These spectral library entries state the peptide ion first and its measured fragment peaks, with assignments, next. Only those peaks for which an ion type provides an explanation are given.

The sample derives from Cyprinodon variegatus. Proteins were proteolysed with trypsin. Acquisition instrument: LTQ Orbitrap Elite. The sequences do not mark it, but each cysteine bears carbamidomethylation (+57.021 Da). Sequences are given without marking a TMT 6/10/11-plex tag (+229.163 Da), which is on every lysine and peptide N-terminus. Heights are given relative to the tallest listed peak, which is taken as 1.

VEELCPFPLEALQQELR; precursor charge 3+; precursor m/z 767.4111
133.043 <0.54> <Imm-C(cam)>
230.170 <0.30> <whole tag>
288.202 <0.27> <y_2>
430.286 <0.42> <a_2>
458.281 <0.43> <b_2>
587.323 <1.00> <b_3>
700.406 <0.89> <b_4>
860.435 <0.70> <b_5>
986.524 <0.46> <y_8>
1099.601 <0.31> <y_9>
1196.655 <0.97> <y_10>
Assignment confidence: firm, 99%

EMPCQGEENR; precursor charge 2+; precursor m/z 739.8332
102.055 <0.09> <Imm-E>
158.093 <0.09> <y_1-NH3>
175.119 <0.35> <y_1>
230.170 <0.71> <whole tag>
272.135 <0.18> <y_2-NH3>
289.162 <0.34> <y_2>
331.218 <0.58> <a_1>
359.213 <1.00> <b_1>
386.149 <0.19> <internal-PCQ>
418.205 <0.21> <y_3>
443.171 <0.11> <internal-PCQG>
462.259 <0.26> <a_2>
490.253 <0.73> <b_2>
572.213 <0.11> <internal-PCQGE>
604.270 <0.14> <y_5>
719.342 <0.10> <a_4>
732.326 <0.11> <y_6>
747.337 <0.18> <b_4>
932.409 <0.08> <b_6>
972.384 <0.15> <y_8-NH3>
989.409 <0.57> <y_8>
1120.450 <0.29> <y_9>
1478.654 <0.51> <precursor>
Assignment confidence: firm, 99%

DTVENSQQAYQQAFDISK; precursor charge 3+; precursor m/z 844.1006
101.070 <0.25> <Imm-Q>
120.081 <0.21> <Imm-F>
136.076 <0.44> <Imm-Y>
230.171 <1.00> <whole tag>
345.197 <0.18> <b_1>
376.276 <0.82> <y_1>
446.244 <0.24> <b_2>
463.307 <0.53> <y_2>
517.316 <0.15> <a_3>
545.314 <0.59> <b_3>
576.395 <0.40> <y_3>
674.356 <0.89> <b_4>
691.423 <0.37> <y_4>
788.399 <0.75> <b_5>
838.489 <0.38> <y_5>
847.432 <0.14> <a_6>
875.427 <0.54> <b_6>
909.518 <0.25> <y_6>
975.490 <0.17> <a_7>
1003.486 <0.62> <b_7>
Assignment confidence: firm, 99%

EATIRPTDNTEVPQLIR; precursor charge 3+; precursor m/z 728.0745
175.119 <0.27> <y_1>
226.119 <0.20> <internal-PQ>
230.170 <0.31> <whole tag>
339.202 <0.16> <internal-PQL>
359.213 <0.07> <b_1>
430.249 <0.13> <b_2>
531.297 <0.28> <b_3>
609.371 <0.08> <y_5-NH3>
626.399 <0.30> <y_5>
644.383 <0.10> <b_4>
725.465 <0.17> <y_6>
783.455 <0.19> <b_5-NH3>
1052.571 <0.08> <y_9-NH3>
1069.596 <0.23> <y_9>
1113.611 <0.26> <b_8>
1227.650 <0.08> <b_9>
1310.687 <0.08> <b_10-H2O>
1328.701 <0.17> <b_10>
1382.732 <0.33> <y_12>
1429.746 <0.40> <a_11>
1457.732 <1.00> <b_11>
1528.815 <0.20> <a_12>
1556.806 <0.30> <b_12>
1781.922 <0.11> <b_14>
2182.205 <0.70> <precursor>
Assignment confidence: firm, 99%